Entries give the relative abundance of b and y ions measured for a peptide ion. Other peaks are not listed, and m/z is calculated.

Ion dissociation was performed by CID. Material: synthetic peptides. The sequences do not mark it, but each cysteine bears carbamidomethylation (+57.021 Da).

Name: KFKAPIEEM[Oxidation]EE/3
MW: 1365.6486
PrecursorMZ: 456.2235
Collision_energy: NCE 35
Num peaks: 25
148.060 245 y1+
202.636 1 b3++
238.155 1 b4++
276.171 21 b2+
277.103 89 y2+
286.681 1 b5++
343.223 81 b6++
404.266 13 b3+
407.745 665 b7++
472.266 84 b8++
475.303 21 b4+
545.784 999 b9++
546.250 706 y9++
553.181 21 y4+
572.355 3 b5+
619.784 82 y10++
682.224 10 y5+
685.440 11 b6+
795.308 1 y6+
814.482 9 b7+
892.360 1 y7+
943.525 5 b8+
963.398 7 y8+
1090.560 1 b9+
1091.493 13 y9+

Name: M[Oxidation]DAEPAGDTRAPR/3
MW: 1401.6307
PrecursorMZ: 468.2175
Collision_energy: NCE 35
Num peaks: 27
172.108 1 y3++
175.119 27 y1+
250.159 7 y4++
263.070 230 b2+
272.172 18 y2+
300.682 999 y5++
334.107 194 b3+
343.209 42 y3+
358.196 13 y6++
386.707 64 y7++
422.225 83 y8++
470.752 84 y9++
499.310 9 y4+
530.722 16 b10++
535.273 359 y10++
560.202 6 b5+
566.240 20 b11++
570.791 794 y11++
600.358 37 y5+
628.305 250 y12++
631.239 15 b6+
715.385 2 y6+
772.406 4 y7+
803.288 79 b8+
843.443 1 y8+
940.496 1 y9+
1060.436 1 b10+

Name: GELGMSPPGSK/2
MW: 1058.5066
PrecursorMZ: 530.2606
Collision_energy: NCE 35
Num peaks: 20
187.071 100 b2+
234.145 10 y2+
243.140 11 y5++
291.166 22 y3+
300.155 151 b3+
352.176 16 y7++
357.177 131 b4+
388.219 63 y4+
437.229 999 y9++
485.272 654 y5+
488.217 438 b5+
572.304 803 y6+
575.249 387 b6+
672.302 38 b7+
703.344 230 y7+
760.366 617 y8+
769.355 26 b8+
826.376 27 b9+
873.450 174 y9+
913.408 45 b10+

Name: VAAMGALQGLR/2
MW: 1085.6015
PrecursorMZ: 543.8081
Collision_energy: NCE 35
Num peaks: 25
171.113 79 b2+
175.119 73 y1+
242.150 215 b3+
288.203 68 y2+
293.687 1 y5++
329.206 2 y6++
345.224 473 y3+
357.716 8 y7++
373.190 125 b4+
423.237 97 y8++
430.212 70 b5+
458.755 591 y9++
473.283 366 y4+
494.274 75 y10++
501.249 177 b6+
586.367 347 y5+
614.333 196 b7+
657.404 199 y6+
714.426 999 y7+
742.392 319 b8+
799.413 69 b9+
845.466 308 y8+
912.497 162 b10+
916.503 313 y9+
987.540 39 y10+

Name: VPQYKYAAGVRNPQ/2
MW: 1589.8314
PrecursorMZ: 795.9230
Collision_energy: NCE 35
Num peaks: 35
244.129 543 y2+
325.187 60 b3+
358.172 46 y3+
371.204 22 y7++
425.727 2 b7++
461.245 16 b8++
488.250 107 b4+
488.254 107 y9++
514.273 261 y4+
539.290 5 b10++
552.301 82 y10++
613.342 116 y5+
616.345 230 b5+
617.341 666 b11++
633.833 130 y11++
670.363 397 y6+
674.362 470 b12++
697.862 232 y12++
722.888 474 b13++
741.400 595 y7+
746.389 963 y13++
779.409 263 b6+
812.437 437 y8+
850.446 149 b7+
921.483 239 b8+
975.501 999 y9+
978.504 90 b9+
1077.573 227 b10+
1103.596 367 y10+
1233.674 78 b11+
1266.659 263 y11+
1347.717 957 b12+
1394.718 88 y12+
1444.770 25 b13+
1491.770 6 y13+

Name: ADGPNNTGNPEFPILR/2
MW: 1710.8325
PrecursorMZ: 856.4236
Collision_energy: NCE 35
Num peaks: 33
244.093 1 b3+
288.203 20 y2+
341.146 5 b4+
401.287 13 y3+
455.188 15 b5+
493.277 1 y8++
498.340 626 y4+
569.231 25 b6+
572.311 2 y10++
629.333 3 y11++
645.408 273 y5+
670.279 44 b7+
686.354 4 y12++
727.301 23 b8+
734.881 146 y13++
763.392 469 y14++
774.451 26 y6+
820.905 20 y15++
841.344 227 b9+
871.504 999 y7+
938.396 6 b10+
985.547 101 y8+
1042.568 334 y9+
1067.439 86 b11+
1143.616 142 y10+
1214.507 204 b12+
1257.659 47 y11+
1311.560 5 b13+
1371.702 7 y12+
1424.644 27 b14+
1468.754 3 y13+
1525.776 2 y14+
1537.728 50 b15+

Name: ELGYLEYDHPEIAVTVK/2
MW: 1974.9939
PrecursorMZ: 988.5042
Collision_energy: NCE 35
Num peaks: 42
300.155 19 b3+
347.229 133 y3+
446.297 83 y4+
463.219 49 b4+
497.290 29 y9++
517.334 105 y5+
554.803 6 y10++
560.751 3 b9++
576.303 38 b5+
609.277 5 b10++
630.419 108 y6+
636.335 46 y11++
673.799 7 b11++
700.856 49 y12++
705.345 103 b6+
730.341 46 b12++
757.398 264 y13++
759.461 64 y7+
765.859 25 b13++
815.393 32 b14++
838.930 215 y14++
856.514 999 y8+
865.917 53 b15++
867.441 575 y15++
868.409 79 b7+
915.451 38 b16++
993.573 152 y9+
1108.600 410 y10+
1120.495 499 b9+
1217.547 30 b10+
1271.663 617 y11+
1346.590 87 b11+
1400.706 346 y12+
1459.674 140 b12+
1513.790 231 y13+
1530.711 64 b13+
1629.780 194 b14+
1676.853 5 y14+
1730.827 65 b15+
1733.875 10 y15+
1829.896 52 b16+
1846.958 1 y16+